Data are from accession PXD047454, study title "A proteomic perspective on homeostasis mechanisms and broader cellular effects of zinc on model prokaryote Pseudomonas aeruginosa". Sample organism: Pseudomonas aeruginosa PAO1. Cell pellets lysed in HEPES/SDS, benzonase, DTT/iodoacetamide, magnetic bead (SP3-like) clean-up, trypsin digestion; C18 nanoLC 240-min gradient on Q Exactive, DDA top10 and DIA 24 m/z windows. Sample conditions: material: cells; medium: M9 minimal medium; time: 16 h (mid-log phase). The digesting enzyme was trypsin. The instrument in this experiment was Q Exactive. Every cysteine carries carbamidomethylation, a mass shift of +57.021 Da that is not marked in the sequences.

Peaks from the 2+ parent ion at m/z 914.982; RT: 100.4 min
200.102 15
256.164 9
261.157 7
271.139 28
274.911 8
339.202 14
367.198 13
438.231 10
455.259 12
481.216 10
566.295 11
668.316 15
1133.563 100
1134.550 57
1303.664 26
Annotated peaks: 200.102 b2, 256.164 internal AAL, 261.157 y2, 271.139 b3, 339.202 internal AGLP, 367.198 b4-NH3, 438.231 b5-NH3, 455.259 b5, 566.295 b7-NH3, 1133.563 y11, 1303.664 y13
Putative IDs: {"QAALAAGLPAATGCTTINK": "good, 90%"}
Protein's organism: Pseudomonas aeruginosa; Order taken from the database: Q1-A2, L4-A5, G7-L8, P9-I17, N18-K19